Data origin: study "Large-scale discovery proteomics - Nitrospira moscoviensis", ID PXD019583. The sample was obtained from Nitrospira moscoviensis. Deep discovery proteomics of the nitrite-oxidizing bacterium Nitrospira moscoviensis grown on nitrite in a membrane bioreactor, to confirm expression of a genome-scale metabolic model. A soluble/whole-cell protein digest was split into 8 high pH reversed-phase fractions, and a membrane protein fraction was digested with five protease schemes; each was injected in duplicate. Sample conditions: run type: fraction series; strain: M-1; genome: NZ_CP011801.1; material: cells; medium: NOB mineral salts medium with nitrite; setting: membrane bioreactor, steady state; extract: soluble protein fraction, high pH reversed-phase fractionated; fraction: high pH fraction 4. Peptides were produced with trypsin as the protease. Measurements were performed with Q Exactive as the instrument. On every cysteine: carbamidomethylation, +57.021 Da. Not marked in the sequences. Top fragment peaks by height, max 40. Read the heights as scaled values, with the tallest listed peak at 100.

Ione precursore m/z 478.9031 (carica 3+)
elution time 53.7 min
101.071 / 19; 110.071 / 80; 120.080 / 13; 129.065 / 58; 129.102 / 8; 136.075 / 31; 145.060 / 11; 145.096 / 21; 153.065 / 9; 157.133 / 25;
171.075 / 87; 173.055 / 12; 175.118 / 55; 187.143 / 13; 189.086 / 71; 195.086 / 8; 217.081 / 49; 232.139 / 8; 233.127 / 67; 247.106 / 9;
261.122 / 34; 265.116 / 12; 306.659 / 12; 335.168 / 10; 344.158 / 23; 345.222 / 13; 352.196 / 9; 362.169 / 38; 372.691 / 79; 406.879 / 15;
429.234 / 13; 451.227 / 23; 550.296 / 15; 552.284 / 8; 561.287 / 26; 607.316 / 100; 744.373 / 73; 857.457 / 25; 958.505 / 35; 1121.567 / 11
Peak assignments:
m/z 175.118: y1 +R
m/z 451.227: y3 +FE
m/z 550.296: y4 +V
m/z 607.316: y5 +G
m/z 744.373: y6 +H
m/z 372.691: y6^2
m/z 857.457: y7 +L
m/z 429.234: y7^2
m/z 958.505: y8 +T
m/z 1121.567: y9 +Y
m/z 561.287: y9^2
m/z 406.879: y10^3 +P
m/z 217.081: b2 +TD
m/z 552.284: y9-H2O^2
m/z 189.086: a2
m/z 195.086: HG internal
m/z 233.127: PY-CO internal
m/z 247.106: YT-H2O internal
m/z 261.122: PY internal
m/z 265.116: YT internal
m/z 344.158: PYT-H2O internal
m/z 352.196: TLH internal
m/z 362.169: PYT internal
m/z 110.071: immonium H
m/z 120.080: immonium F
m/z 136.075: immonium Y
Candidate: TDPYTLHGVFER (secure)
Chemical formula: C65H95N17O20; Theoretical neutral mass: 1433.6939 Da; Intensity explained: 75%; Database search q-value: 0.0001; Source protein: YciI-like protein (NITMOv2_0817, A0A0K2G9H3); Organism: Nitrospira moscoviensis; Precursor neutral mass: 1433.687 Da